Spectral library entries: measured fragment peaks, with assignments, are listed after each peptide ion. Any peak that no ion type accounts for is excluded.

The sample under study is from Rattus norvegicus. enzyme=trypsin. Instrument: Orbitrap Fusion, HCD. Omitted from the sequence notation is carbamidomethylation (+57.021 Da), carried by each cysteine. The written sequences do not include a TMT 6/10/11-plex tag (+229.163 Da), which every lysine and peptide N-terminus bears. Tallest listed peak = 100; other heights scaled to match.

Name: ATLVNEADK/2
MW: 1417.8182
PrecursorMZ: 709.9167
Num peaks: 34
187.144 5 internal TL-CO
214.119 2 internal VN
215.139 3 internal TL
230.170 100 whole tag
244.092 2 internal NE
273.212 19 a1
301.207 29 b1
358.265 2 y1-H2O
374.261 11 a2
376.276 49 y1
384.245 6 b2-H2O
402.255 44 b2
487.345 17 a3
491.303 11 y2
497.329 7 b3-H2O
515.340 43 b3
562.341 15 y3
586.414 5 a4
614.408 21 b4
673.373 3 y4-H2O
691.383 6 y4
700.456 3 a5
700.912 2 precursor-H2O²⁺
701.404 2 precursor-NH3²⁺
728.451 14 b5
788.400 3 y5-NH3
805.426 18 y5
829.499 5 a6
857.494 12 b6
904.494 12 y6
928.530 4 b7
1017.579 3 y7
1043.557 11 b8
1118.626 7 y8
Estimated probability: 0.99

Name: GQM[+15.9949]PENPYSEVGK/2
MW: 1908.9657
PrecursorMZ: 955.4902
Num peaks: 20
230.170 100 whole tag
259.197 9 a1
287.192 42 b1
330.144 5 internal PYS-H2O
341.146 11 internal PEN
348.155 5 internal PYS
358.266 18 y1-H2O
376.277 26 y1
387.256 28 a2
415.251 38 b2
433.298 27 y2
477.198 5 internal PYSE
498.289 14 b3-CH4SO
532.367 14 y3
724.381 12 b5-CH4SO
748.441 17 y5
838.426 22 b6-CH4SO
923.492 12 precursor-CH4SO²⁺
1008.558 18 y7
1348.698 5 y10
Estimated probability: 0.99

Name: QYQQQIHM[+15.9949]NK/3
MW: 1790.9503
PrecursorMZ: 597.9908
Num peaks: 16
136.076 8 Y immonium
230.170 100 whole tag
330.234 17 a1
358.229 39 b1
376.276 52 y1
473.293 12 y2-NH3
490.320 69 y2
521.292 47 b2
573.356 67 y3-CH4SO
637.356 8 y3
649.351 47 b3
710.414 34 y4-CH4SO
777.410 47 b4
877.469 10 a5
905.469 45 b5
1018.556 19 b6
Estimated probability: 0.99

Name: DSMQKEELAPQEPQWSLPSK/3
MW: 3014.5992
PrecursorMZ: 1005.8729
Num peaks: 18
159.092 11 W immonium
230.170 100 whole tag
345.197 13 b1
355.161 15 internal PQE
376.276 32 y1
432.226 14 b2
463.308 11 y2
524.797 7 b5²⁺
560.360 65 y3
589.317 9 b6²⁺
653.839 39 b7²⁺
673.444 8 y4
691.328 7 b4
710.382 14 b8²⁺
745.901 10 b9²⁺
760.476 9 y5
1278.672 9 a7
1306.669 14 b7
Estimated probability: 0.99

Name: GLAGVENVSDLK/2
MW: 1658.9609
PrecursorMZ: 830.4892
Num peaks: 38
185.128 2 internal LA
201.123 2 internal VE-CO
226.082 6 internal EN-H2O
228.134 2 internal AGV
229.118 2 internal VE
230.170 100 whole tag
242.150 3 internal LAG
244.093 5 internal EN
259.197 20 a1
286.140 2 internal GVE
287.191 65 b1
325.150 3 internal VEN-H2O
343.161 3 internal VEN
372.281 55 a2
376.276 30 y1
400.276 55 b2
443.318 15 a3
471.313 42 b3
489.360 46 y2
500.340 5 a4
528.335 70 b4
599.408 29 a5
604.387 6 y3
627.403 24 b5
691.419 13 y4
728.451 7 a6
756.445 25 b6
790.487 4 y5
842.493 6 a7
870.488 29 b7
904.530 5 y6
941.562 5 a8
969.556 5 b8
1033.572 4 y7
1056.586 2 b9
1171.616 14 b10
1189.661 3 y9
1260.698 3 y10
Estimated probability: 0.99